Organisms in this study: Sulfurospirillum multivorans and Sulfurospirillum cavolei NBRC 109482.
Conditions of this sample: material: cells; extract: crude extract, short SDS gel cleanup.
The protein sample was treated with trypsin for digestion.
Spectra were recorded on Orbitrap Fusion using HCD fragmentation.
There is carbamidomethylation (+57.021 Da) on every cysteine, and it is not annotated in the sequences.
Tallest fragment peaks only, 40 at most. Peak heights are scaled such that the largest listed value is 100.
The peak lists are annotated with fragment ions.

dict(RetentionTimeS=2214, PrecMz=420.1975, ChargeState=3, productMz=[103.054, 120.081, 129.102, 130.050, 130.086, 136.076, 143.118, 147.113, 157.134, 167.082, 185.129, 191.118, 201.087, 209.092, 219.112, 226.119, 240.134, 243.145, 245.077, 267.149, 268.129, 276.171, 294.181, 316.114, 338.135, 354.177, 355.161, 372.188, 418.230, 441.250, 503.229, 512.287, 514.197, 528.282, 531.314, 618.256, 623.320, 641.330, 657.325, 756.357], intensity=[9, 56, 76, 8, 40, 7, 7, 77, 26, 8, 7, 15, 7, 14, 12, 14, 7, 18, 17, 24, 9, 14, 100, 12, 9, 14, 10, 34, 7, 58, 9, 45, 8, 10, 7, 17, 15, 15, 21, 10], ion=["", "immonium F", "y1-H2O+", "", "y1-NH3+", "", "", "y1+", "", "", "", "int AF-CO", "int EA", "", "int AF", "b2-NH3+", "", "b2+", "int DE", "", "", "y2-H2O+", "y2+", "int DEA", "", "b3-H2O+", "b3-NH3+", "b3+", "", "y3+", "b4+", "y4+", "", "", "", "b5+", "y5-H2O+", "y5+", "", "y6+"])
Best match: NKEMDEAFFK
Conf.: secure, 99%
Elemental formula: C56H83N13O18S
Theoretical neutral mass: 1257.5700 Da
Precursor error: +0.6 ppm
Intensity explained: 78%
Bonds covered: 8 of 9
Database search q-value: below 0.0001
Protein: Periplasmic protein (SMUL_0841, A0AA86AKW7)
Protein positions: 89-98
Species: Sulfurospirillum multivorans
Measured neutral mass: 1257.571 Da
Residues whose order the peaks leave open: N1-K2